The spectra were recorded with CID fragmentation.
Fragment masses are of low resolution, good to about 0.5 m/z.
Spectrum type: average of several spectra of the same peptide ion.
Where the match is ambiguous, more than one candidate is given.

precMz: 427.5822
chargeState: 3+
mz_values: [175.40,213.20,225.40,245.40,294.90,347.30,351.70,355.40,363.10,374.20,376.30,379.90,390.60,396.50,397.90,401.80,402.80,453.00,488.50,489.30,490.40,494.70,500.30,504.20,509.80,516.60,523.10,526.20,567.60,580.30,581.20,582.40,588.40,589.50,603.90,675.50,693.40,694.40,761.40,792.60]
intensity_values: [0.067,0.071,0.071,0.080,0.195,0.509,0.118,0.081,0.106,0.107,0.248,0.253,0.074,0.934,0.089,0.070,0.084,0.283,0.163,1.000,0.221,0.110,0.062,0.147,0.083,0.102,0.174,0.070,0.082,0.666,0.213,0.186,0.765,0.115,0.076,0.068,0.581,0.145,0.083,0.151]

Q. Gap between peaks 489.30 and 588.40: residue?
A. The spacing comes out at 99.10. That corresponds to valine (V), residue mass 99.07.

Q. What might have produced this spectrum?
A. HGGTGLGLVITQK
Match probability: 0.99

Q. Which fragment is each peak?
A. 376.30 [y(3)] | 489.30 [y(4)] | 245.40 [y(4)^2+] | 588.40 [y(5)] | 294.90 [y(5)^2+] | 351.70 [y(6)^2+] | 379.90 [y(7)^2+] | 580.30 [b(7)] | 693.40 [b(8)] | 347.30 [b(8)^2+] | 792.60 [b(9)] | 396.50 [b(9)^2+] | 504.20 [b(11)^2+] | 675.50 [b(8)-18] | 490.40 [y(4) M+1] | 581.20 [b(7) M+1] | 589.50 [y(5) M+1] | 694.40 [b(8) M+1]

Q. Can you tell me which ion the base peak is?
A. m/z 489.30 corresponds to y(4), i.e. the last 4 residues (ITQK), charge 1+.

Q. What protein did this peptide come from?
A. Signal transduction histidine-protein kinase BarA (barA, P0AEC5), residues 479 to 491.

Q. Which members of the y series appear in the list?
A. y3, y4, y5, y6 and y7.